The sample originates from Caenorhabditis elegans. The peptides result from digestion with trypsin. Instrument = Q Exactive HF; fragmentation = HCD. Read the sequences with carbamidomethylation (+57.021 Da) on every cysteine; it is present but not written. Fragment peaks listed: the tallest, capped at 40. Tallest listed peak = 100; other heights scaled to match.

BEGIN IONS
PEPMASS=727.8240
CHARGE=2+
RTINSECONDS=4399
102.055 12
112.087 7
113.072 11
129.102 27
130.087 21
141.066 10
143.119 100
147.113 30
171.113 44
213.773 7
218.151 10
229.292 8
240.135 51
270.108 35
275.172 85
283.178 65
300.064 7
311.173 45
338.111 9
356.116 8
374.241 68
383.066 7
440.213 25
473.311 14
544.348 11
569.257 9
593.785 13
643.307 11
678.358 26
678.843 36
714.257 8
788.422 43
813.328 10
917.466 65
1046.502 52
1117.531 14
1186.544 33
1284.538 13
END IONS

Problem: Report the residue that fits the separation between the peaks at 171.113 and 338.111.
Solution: The observed gap, 166.998, agrees with the residue mass of serine (S) with phosphorylation, 166.998.

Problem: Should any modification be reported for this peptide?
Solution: Yes. Modification entry: phosphorylation on S3.

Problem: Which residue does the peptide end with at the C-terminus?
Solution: K = lysine.

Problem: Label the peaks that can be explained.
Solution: y1 = 147.113, y2 = 218.151, y3 = 275.172, y4 = 374.241, y5 = 473.311, y6 = 544.348, y8 = 788.422, y9 = 917.466, y10 = 1046.502, y11 = 1117.531, y12 = 1284.538, b2 = 171.113, b3 = 338.111, y1-18 = 129.102, y1-17 = 130.087, y12-98^2 = 593.785, b3-98 = 240.135, b4-98 = 311.173, b5-98 = 440.213, b6-98 = 569.257, b8-98 = 813.328, a2 = 143.119, prec-98^2 = 678.843, Imm-E = 102.055

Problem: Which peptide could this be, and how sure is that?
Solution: AVS(+79.97)AEEDEAVVGAK, near certain

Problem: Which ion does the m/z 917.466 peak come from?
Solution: Peak at m/z 917.466, assigned y9: the last 9 residues (EDEAVVGAK), charge 1+.

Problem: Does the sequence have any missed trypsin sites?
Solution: Missed cleavages: none.

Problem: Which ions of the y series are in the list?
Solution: y1, y2, y3, y4, y5, y6, y8, y9, y10, y11 and y12.

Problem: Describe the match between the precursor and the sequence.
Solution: Computed m/z 727.8242, giving -0.2 ppm error.